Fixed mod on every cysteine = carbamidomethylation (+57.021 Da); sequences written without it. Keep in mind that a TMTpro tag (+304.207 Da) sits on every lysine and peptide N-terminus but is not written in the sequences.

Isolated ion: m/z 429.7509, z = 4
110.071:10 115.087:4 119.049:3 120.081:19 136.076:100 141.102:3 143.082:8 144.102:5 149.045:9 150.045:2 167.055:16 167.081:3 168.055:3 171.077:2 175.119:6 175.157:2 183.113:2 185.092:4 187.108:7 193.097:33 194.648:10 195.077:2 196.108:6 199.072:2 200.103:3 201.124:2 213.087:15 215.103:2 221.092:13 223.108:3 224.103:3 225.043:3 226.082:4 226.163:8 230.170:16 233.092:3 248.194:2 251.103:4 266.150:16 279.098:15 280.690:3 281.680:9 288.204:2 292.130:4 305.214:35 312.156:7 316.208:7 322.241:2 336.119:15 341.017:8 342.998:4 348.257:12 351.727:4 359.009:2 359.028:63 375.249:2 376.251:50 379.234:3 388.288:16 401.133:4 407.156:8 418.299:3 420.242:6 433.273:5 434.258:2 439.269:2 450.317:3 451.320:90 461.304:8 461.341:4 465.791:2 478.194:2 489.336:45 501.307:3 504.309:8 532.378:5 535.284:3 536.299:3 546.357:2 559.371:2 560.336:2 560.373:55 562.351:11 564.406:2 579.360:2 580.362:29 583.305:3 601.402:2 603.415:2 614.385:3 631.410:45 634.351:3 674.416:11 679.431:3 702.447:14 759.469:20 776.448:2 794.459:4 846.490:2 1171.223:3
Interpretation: ALAAAGYDVEK (0.99)
Mods: only the fixed ones; Formula: C65[13C]14H128N14[15N]4O23; Calculated mass: 1714.9751 Da; Mass error: -0.3 ppm; Share of listed intensity explained: 63%; Cleavages seen: 10 of 10
Ion assignments:
imm. Y	136.076
y1	451.320
b3	560.373
b1	376.251
b2	489.336
b4	631.410
cleaved tag	305.214
int(GY-CO)	193.097
y2	580.362
b6	759.469
int(GYD)	336.119
int(YD)	279.098
b5	702.447
int(GY)	221.092
a1	348.257
y2-H2O	562.351
y2-H2O(2+)	281.680
int(AGYD)	407.156
int(AA)	143.082
y1(2+)	226.163
int(DV-CO)	187.108
a3	532.378
a2	461.341
int(AA-CO)	115.087
int(AGY)	292.130
int(YD-CO)	251.103
y4	794.459
int(AAG)	200.103
y3	679.431
a4	603.415
int(DV)	215.103
y4-H2O	776.448

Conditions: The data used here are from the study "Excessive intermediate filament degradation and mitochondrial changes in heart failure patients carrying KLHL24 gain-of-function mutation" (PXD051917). Species of origin: Homo sapiens. The protein sample was treated with trypsin for digestion. The fragmentation method was HCD, and the measurements were made on Orbitrap Exploris 480.